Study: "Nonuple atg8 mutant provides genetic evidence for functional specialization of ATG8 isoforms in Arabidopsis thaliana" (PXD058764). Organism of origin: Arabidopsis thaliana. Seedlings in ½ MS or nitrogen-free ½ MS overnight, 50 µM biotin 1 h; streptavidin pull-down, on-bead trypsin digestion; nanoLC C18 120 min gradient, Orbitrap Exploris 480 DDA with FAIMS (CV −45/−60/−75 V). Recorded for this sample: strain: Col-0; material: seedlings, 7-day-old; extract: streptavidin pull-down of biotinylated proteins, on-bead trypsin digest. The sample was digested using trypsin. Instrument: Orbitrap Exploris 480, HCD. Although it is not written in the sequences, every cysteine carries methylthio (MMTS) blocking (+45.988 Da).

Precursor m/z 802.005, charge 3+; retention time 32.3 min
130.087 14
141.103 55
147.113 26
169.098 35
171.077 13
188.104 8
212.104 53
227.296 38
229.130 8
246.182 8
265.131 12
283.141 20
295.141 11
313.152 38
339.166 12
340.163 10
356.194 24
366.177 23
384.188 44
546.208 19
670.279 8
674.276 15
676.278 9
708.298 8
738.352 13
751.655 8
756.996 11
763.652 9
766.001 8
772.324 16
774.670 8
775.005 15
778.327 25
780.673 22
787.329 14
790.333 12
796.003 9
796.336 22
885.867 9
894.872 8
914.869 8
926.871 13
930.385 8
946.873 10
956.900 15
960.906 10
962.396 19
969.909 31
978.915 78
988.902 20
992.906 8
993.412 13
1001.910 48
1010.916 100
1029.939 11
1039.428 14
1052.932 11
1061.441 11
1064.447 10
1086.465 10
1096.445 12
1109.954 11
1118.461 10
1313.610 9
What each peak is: 147.113 -> y1 | 246.182 -> y2 | 1313.610 -> y13 | 926.871 -> y19 2+ | 962.396 -> y20 2+ | 1010.916 -> y21 2+ | 1061.441 -> y22 2+ | 1118.461 -> y23 2+ | 778.327 -> y24 3+ | 169.098 -> b2 | 283.141 -> b3 | 384.188 -> b4 | 130.087 -> y1-NH3 | 894.872 -> y19-CH4SO 2+ | 930.385 -> y20-CH4SO 2+ | 978.915 -> y21-CH4SO 2+ | 1001.910 -> y21-H2O 2+ | 1052.932 -> y22-NH3 2+ | 1086.465 -> y23-CH4SO 2+ | 1109.954 -> y23-NH3 2+ | 265.131 -> b3-H2O | 366.177 -> b4-H2O | 141.103 -> a2 | 356.194 -> a4 | 780.673 -> prec-CH4SO 3+ | 796.003 -> prec-H2O 3+ | 796.336 -> prec-NH3 3+ | 212.104 -> internal PN | 295.141 -> internal PNT-H2O | 313.152 -> internal PNT
Ranked matches:
  APNTPASGANGDGSM[+15.9949]SQTQSGSTVK with a calcium ion in place of two protons (+37.947 Da); the site is not settled | 40%